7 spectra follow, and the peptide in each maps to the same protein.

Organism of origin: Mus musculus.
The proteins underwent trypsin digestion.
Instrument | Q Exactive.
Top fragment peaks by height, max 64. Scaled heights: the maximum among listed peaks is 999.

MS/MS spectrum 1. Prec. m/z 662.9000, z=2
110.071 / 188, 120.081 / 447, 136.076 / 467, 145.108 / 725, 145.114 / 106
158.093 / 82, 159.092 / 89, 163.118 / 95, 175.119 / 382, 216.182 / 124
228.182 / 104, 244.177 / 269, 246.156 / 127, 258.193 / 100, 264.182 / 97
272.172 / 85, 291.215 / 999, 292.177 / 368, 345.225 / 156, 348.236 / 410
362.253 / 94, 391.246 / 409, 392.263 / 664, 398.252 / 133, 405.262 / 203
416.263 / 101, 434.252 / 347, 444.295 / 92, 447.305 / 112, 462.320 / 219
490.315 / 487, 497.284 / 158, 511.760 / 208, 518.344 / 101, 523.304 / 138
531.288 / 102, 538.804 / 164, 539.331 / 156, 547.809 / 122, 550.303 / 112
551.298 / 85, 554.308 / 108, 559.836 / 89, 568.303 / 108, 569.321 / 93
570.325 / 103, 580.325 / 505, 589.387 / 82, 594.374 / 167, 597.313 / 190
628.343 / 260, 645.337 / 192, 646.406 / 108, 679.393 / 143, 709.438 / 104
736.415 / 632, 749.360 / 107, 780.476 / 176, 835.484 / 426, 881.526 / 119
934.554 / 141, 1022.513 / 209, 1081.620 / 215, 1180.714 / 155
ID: (+144.10)-VFVVGVGMTK(+144.10) [99%]
Ions assigned:
immonium F	120.081
tag ion	145.108
a(1)	216.182
b(1)	244.177
y(1)	291.215
b(2)	391.246
y(2)	392.263
a(3)	462.320
b(3)	490.315
y(3)	523.304
y(4)	580.325
b(4)	589.387
b(5)	646.406
y(5)	679.393
y(6)	736.415
y(7)	835.484
y(8)	934.554
y(9)	1081.620

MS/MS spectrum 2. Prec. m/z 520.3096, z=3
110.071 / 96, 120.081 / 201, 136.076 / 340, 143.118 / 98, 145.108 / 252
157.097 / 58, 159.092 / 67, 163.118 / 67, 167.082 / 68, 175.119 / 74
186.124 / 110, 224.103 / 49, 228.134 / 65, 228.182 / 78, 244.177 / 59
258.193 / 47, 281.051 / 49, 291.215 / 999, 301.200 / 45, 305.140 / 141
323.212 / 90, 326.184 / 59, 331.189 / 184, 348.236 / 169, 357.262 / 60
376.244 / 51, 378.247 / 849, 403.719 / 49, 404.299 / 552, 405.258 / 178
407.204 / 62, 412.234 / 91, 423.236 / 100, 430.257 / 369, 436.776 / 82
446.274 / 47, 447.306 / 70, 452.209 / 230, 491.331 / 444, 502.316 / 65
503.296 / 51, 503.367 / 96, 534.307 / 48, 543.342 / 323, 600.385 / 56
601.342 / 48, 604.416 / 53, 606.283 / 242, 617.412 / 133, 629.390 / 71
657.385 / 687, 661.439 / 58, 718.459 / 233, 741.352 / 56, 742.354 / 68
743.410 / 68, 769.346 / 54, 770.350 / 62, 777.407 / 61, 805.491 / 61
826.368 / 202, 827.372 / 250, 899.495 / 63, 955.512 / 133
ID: (+144.10)-WVINPSGGLISK(+144.10) [99%]
Ions assigned:
tag ion	145.108
immonium W	159.092
int IN	228.134
y(1)	291.215
b(1)	331.189
y(2)	378.247
b(2)	430.257
y(3)	491.331
b(3)	543.342
y(4)	604.416
a(4)	629.390
b(4)	657.385
y(5)	661.439
y(6)	718.459
y(7)	805.491
b(8)	955.512

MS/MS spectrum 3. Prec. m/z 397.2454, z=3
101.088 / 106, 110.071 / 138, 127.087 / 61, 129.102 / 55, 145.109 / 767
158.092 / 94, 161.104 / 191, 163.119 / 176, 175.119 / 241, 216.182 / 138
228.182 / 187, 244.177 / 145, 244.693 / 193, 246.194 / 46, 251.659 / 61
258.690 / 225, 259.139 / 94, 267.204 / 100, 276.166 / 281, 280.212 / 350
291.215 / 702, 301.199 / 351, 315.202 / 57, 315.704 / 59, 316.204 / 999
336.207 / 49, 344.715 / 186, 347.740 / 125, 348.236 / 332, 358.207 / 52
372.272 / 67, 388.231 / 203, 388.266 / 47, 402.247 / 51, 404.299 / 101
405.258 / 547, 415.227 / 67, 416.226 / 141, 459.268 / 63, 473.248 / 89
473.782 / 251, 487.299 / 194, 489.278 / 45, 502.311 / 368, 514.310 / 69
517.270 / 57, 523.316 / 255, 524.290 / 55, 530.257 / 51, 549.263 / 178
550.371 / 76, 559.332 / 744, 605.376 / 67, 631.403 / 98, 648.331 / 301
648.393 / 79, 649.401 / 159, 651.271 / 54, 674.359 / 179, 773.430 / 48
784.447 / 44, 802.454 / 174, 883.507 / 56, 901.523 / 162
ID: (+144.10)-VK(+144.10)DGPGGK(+144.10) [99%]
Ions assigned:
tag ion	145.109
a(1)	216.182
b(1)	244.177
y(4)++	251.659
b(2)++	258.690
y(1)	291.215
b(3)++	316.204
b(4)++	344.715
y(2)	348.236
y(3)-NH3	388.231
y(3)	405.258
y(7)++	473.782
y(4)	502.311
y(5)	559.332
b(3)	631.403
y(6)	674.359

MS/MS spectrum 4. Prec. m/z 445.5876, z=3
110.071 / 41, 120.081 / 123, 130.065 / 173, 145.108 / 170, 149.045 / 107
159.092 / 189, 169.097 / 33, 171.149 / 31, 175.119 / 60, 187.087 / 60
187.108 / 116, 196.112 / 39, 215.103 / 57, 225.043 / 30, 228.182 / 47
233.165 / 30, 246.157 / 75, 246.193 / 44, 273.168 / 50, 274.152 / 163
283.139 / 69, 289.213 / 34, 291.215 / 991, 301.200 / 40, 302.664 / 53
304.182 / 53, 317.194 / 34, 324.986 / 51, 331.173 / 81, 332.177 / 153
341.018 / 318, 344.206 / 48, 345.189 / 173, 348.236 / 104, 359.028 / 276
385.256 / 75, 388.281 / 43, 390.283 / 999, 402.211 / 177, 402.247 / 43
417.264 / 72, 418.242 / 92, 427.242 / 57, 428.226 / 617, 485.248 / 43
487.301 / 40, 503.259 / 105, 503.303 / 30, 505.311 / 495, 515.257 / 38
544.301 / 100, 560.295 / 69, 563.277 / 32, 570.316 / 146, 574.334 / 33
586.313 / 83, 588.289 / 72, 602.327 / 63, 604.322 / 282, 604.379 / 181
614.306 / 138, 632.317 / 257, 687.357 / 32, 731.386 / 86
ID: (+144.10)-EATWVVDVK(+144.10) [99%]
Ions assigned:
tag ion	145.108
immonium W	159.092
int VD-CO	187.108
int VD	215.103
a(1)	246.157
b(1)	274.152
y(1)	291.215
a(2)	317.194
b(2)	345.189
y(2)	390.283
a(3)	418.242
b(3)-H2O	428.226
y(3)-H2O	487.301
y(3)	505.311
a(4)	604.322
y(4)	604.379
b(4)-H2O	614.306
b(4)	632.317
b(5)	731.386

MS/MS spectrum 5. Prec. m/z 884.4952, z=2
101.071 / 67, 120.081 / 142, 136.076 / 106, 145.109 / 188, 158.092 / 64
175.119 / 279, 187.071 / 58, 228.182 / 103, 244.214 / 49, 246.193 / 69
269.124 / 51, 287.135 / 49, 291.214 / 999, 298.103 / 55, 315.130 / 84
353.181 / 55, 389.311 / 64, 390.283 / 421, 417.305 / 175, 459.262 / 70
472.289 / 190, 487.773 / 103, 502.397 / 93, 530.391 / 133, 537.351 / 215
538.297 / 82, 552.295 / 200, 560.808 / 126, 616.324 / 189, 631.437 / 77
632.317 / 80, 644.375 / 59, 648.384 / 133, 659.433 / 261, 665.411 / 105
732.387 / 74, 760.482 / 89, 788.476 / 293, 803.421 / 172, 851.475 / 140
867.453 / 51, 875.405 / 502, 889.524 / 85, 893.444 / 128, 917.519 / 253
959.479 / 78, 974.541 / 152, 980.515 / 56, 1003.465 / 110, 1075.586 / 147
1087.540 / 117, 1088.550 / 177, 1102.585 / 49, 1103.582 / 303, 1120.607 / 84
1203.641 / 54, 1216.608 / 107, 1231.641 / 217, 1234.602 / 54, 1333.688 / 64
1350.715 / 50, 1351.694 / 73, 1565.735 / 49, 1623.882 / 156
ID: (+144.10)-K(+144.10)LEEEGEQFVK(+144.10) [99%]
Ions assigned:
immonium Q	101.071
immonium F	120.081
tag ion	145.109
int EG	187.071
y(1)	291.214
int GEQ	315.130
a(1)	389.311
y(2)	390.283
b(1)	417.305
b(5)++	459.262
b(6)++	487.773
a(2)	502.397
b(2)	530.391
y(3)	537.351
b(7)++	552.295
b(8)++	616.324
a(3)	631.437
y(4)-NH3	648.384
b(3)	659.433
y(4)	665.411
a(4)	760.482
b(4)	788.476
y(6)	851.475
a(5)	889.524
b(5)	917.519
b(6)	974.541
y(7)	980.515
a(7)	1075.586
b(7)	1103.582
a(8)	1203.641
b(8)	1231.641
y(10)	1351.694

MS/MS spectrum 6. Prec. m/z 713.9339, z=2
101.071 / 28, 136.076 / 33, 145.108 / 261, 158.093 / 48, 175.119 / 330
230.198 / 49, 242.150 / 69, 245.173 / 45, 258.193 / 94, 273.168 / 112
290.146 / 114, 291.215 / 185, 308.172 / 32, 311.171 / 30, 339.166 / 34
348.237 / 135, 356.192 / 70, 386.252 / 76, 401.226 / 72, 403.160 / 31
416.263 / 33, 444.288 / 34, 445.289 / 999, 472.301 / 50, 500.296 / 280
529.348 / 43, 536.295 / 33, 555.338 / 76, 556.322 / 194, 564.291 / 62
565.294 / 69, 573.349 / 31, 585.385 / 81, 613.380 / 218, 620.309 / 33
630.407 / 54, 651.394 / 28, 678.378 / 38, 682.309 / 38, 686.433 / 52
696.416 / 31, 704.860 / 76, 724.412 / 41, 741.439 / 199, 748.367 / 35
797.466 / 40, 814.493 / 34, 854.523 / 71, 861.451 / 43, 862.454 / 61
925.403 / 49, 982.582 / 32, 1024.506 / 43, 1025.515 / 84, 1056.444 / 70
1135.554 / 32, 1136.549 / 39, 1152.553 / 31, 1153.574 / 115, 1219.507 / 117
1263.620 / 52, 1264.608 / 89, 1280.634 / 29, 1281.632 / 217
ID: (+144.10)-LQNLQLQPGK(+144.10) [99%]
Ions assigned:
immonium Q	101.071
tag ion	145.108
a(1)	230.198
int LQ	242.150
b(1)	258.193
y(1)	291.215
y(2)	348.237
int QNL	356.192
b(2)	386.252
y(3)	445.289
a(3)	472.301
b(3)	500.296
y(4)-H2O	555.338
y(4)-NH3	556.322
y(4)	573.349
a(4)	585.385
b(4)	613.380
y(5)	686.433
b(5)-NH3	724.412
b(5)	741.439
y(6)-NH3	797.466
y(6)	814.493
b(6)	854.523
b(7)	982.582

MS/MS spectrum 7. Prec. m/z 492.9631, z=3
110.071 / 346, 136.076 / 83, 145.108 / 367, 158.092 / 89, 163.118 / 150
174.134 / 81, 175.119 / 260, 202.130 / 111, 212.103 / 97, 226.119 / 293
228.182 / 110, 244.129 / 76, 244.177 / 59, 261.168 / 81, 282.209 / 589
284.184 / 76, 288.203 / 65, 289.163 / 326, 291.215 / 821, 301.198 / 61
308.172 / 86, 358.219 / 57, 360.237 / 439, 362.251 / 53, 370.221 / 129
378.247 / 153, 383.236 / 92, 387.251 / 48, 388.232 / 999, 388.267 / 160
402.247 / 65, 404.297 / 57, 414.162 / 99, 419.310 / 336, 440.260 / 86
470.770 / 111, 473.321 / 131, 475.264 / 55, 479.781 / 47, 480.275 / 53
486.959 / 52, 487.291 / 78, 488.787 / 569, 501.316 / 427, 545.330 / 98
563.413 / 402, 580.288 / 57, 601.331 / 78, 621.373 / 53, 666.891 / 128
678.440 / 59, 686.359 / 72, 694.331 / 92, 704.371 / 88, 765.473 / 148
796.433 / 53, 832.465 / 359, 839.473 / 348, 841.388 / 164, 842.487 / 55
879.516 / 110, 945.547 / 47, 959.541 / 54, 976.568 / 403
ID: (+144.10)-GSVLPNSDK(+144.10)K(+144.10) [99%]
Ions assigned:
tag ion	145.108
a(1)	174.134
b(1)	202.130
int PN	212.103
a(2)	261.168
y(2)++	282.209
b(2)	289.163
y(1)	291.215
a(3)	360.237
b(3)-H2O	370.221
y(4)++	383.236
b(3)	388.232
int PNSD	414.162
y(5)++	440.260
a(4)	473.321
int SDK(+144.10)	475.264
y(6)-H2O++	479.781
y(6)-NH3++	480.275
prec-H2O+++	486.959
prec-NH3+++	487.291
y(6)++	488.787
b(4)	501.316
y(7)++	545.330
y(2)	563.413
y(3)	678.440
int PNSDK(+144.10)	686.359
y(4)	765.473
y(5)	879.516
y(6)-NH3	959.541
y(6)	976.568

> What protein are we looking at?
Sterol carrier protein 2 (Scp2, P32020).

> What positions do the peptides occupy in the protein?
VFVVGVGMTK (14-23), WVINPSGGLISK (342-353), KLEEEGEQFVK (443-453), VKDGPGGK (463-470), EATWVVDVK (471-479), GSVLPNSDKK (483-492), LQNLQLQPGK (535-544).

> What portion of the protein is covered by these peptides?
70 of 547 residues; coverage 13%.